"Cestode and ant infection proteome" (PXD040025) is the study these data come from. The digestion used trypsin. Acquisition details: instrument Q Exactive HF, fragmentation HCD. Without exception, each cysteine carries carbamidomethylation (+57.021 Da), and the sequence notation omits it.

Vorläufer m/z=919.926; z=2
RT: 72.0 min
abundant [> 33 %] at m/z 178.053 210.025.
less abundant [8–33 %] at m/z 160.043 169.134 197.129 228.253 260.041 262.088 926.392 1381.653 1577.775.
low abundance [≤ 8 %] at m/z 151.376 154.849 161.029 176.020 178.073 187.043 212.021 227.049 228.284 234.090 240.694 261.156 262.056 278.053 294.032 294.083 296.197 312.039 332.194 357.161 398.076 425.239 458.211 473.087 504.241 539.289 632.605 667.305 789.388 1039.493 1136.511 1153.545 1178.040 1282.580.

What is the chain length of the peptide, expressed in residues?
16 residues long.

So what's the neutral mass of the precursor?
In daltons, 1837.837, from (m/z − 1.00728) × 2.

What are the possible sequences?
TCPVVENICVYGDANK 0.99

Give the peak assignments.
926.392 -> y8, 1577.775 -> y14, 262.088 -> b2, 1381.653 -> y12, 1153.545 -> y10, 1282.580 -> y11, 504.241 -> y5, 789.388 -> y14++, 1039.493 -> y9, 667.305 -> y6, 296.197 -> internal PVV, 234.090 -> a2, 1136.511 -> y10-NH3, 458.211 -> b4, 425.239 -> internal PVVE, 332.194 -> y3, 539.289 -> internal PVVEN, 261.156 -> y2, 357.161 -> internal CPV

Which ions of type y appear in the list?
y2, y3, y5, y6, y8, y9, y10, y11, y12 and y14.

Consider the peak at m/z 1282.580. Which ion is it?
That peak, m/z 1282.580, is y11: the last 11 residues (ENICVYGDANK), charge 1+.